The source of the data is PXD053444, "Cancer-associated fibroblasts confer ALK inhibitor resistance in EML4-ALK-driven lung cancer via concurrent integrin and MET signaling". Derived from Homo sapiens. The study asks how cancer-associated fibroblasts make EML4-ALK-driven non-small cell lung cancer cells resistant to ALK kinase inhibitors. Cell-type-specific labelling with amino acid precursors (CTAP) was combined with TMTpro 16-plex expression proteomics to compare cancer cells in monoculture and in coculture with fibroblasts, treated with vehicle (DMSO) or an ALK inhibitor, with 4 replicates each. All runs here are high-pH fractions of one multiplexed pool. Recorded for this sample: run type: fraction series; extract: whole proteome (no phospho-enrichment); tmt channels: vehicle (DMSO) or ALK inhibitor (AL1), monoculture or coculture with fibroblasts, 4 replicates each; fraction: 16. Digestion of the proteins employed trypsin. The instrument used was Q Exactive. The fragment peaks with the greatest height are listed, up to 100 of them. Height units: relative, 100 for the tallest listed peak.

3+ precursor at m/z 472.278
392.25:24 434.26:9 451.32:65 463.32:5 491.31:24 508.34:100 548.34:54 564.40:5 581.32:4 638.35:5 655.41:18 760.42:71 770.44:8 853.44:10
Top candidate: (+304.21)-SVGPDFGK(+304.21)
Probability: 99%
Other candidates: nothing close
Modified residues: a TMTpro tag on the N-terminus and a TMTpro tag on K8; Molecular formula: C52[13C]14H105N11[15N]4O18; Intensity explained: 92%; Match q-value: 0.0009; From protein: DNA-dependent protein kinase catalytic subunit (PRKDC, P78527); Residues: 2695-2702; Stretches of unproven order: none
Ions assigned:
508.34	y2
760.42	b5
451.32	y1
548.34	b3
392.25	b1
491.31	b2
655.41	y3
770.44	y4
463.32	a2